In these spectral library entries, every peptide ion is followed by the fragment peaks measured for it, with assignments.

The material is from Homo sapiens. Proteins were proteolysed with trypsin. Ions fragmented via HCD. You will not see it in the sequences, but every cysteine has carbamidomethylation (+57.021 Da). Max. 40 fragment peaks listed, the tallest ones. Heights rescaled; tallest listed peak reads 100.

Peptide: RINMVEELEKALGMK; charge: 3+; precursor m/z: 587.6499
129.102 49 y1-H2O
130.086 30 y1-NH3
147.112 30 y1
215.138 8
240.133 14
241.081 9 internal EE-H2O
242.149 10 internal ALG
259.092 11 internal EE
278.153 9 y2
297.191 8
335.174 27 y3
370.244 10 internal KALG
379.715 9 y7-H2O(2+)
384.234 54 b3
445.262 11 y8(2+)
448.258 28 y4
487.280 39 a4
500.779 10 y9-H2O(2+)
501.283 22
515.275 100 b4
519.295 49 y5
614.343 61 b5
647.390 35 y6
648.340 12 b11-H2O(2+)
648.843 12 b11-H2O(2+) isotope
657.346 10 b11(2+)
715.390 19 a6
743.386 82 b6
758.421 12 y7-H2O
776.432 43 y7
844.432 20 a7
872.427 87 b7
889.516 20 y8
957.513 8 a8
985.511 25 b8
1018.554 12 y9
1086.560 12 a9
1114.553 38 b9
1131.583 19
1147.598 12 y10
Probability correct: 99%

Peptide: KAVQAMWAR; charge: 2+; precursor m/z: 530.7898
130.086 15
136.076 35
143.118 9 internal AV-CO
147.113 16
155.118 19
158.092 11 y1-NH3
159.092 17 W immonium
167.093 7
171.113 6 internal AV
175.119 66 y1
182.129 10 b2-H2O
183.113 13 b2-NH3
183.149 11
195.088 7
200.140 17 b2
215.139 5
228.135 6 internal VQ
229.129 8 y2-NH3
246.156 7 y2
271.213 7 a3
281.198 9 b3-H2O
299.172 15 internal AVQ
299.208 12 b3
301.155 5
331.143 5 internal QAM
355.070 8
370.208 10 internal AVQA
370.549 13
389.164 5 internal AMW
415.209 12 y3-NH3
432.235 13 y3
488.284 7
563.276 18 y4
634.313 59 y5
742.341 10
745.344 17 y6-NH3
762.372 83 y6
861.441 82 y7
932.478 100 y8
942.463 5
Probability correct: 99%